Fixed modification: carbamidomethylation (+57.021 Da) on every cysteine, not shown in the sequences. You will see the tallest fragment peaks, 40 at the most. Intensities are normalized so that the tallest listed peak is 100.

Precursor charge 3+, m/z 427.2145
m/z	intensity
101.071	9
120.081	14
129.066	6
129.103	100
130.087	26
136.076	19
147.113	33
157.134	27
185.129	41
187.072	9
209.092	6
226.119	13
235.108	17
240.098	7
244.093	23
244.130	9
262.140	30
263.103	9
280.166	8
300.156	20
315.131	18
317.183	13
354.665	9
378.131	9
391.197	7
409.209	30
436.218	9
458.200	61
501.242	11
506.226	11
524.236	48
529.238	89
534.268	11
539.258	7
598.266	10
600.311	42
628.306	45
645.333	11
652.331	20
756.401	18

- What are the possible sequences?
  ERGDAVKN[+0.9840]FDK
Conf.: secure, 99%
Close rivals: none

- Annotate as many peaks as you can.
  120.081 is F immonium; 129.103 is y1-18; 130.087 is y1-17; 147.113 is y1; 187.072 is internal DA; 235.108 is internal N[+0.9840]F-28; 244.093 is internal GDA; 244.130 is y2-18; 262.140 is y2; 263.103 is internal N[+0.9840]F; 378.131 is internal N[+0.9840]FD; 391.197 is y3-18; 409.209 is y3; 436.218 is b8(2+); 458.200 is b4; 501.242 is b9-17(2+); 506.226 is y4-18; 524.236 is y4; 529.238 is b5; 600.311 is a6; 628.306 is b6; 652.331 is y5; 756.401 is b7

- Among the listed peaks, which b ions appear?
  b4, b5, b6, b7 and b8.

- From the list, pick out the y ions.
  y1, y2, y3, y4 and y5.